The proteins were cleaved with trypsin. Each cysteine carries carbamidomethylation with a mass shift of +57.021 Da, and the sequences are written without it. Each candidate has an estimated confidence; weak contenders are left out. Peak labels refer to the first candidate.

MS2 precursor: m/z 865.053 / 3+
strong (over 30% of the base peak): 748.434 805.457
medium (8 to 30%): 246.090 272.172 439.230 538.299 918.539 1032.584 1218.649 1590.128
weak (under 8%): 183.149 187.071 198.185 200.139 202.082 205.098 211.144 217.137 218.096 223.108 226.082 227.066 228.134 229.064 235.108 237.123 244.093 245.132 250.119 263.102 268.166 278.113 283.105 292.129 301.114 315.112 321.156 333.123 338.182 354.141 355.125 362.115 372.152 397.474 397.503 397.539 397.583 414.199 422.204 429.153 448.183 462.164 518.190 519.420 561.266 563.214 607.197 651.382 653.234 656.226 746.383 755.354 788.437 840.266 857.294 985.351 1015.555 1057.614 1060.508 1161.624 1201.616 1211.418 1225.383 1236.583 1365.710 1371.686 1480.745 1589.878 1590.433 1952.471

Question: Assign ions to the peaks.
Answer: 183.15 -> internal-PL-CO, 187.07 -> internal-GE, 200.14 -> internal-NL-CO, 202.08 -> internal-SN, 205.10 -> internal-FG, 211.14 -> internal-PL, 218.10 -> a2, 228.13 -> internal-NL, 229.06 -> b2-NH3, 235.11 -> internal-DF-CO, 244.09 -> internal-QD, 246.09 -> b2, 263.10 -> internal-DF, 268.17 -> internal-LGP, 283.11 -> internal-GEN-H2O, 292.13 -> internal-YQ, 301.11 -> internal-GEN, 315.11 -> b3-H2O, 321.16 -> y2-NH3, 333.12 -> b3, 338.18 -> y2, 362.12 -> internal-SNC, 372.15 -> internal-QQD, 414.20 -> internal-GENL, 422.20 -> y3-NH3, 429.15 -> b4-H2O, 439.23 -> y3, 448.18 -> internal-QDFG, 538.30 -> y4, 607.20 -> b5, 651.38 -> y5, 748.43 -> y6, 788.44 -> y7-NH3, 805.46 -> y7, 840.27 -> b7-NH3, 857.29 -> b7, 918.54 -> y8, 985.35 -> b8, 1015.56 -> y9-NH3, 1032.58 -> y9, 1161.62 -> y10, 1201.62 -> y11-NH3, 1211.42 -> b10-NH3, 1218.65 -> y11, 1365.71 -> y12, 1480.75 -> y13

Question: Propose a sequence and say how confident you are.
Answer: NMSNCSYQQDFGENLGPLVTYR [high, 99%]

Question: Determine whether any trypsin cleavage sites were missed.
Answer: There are none.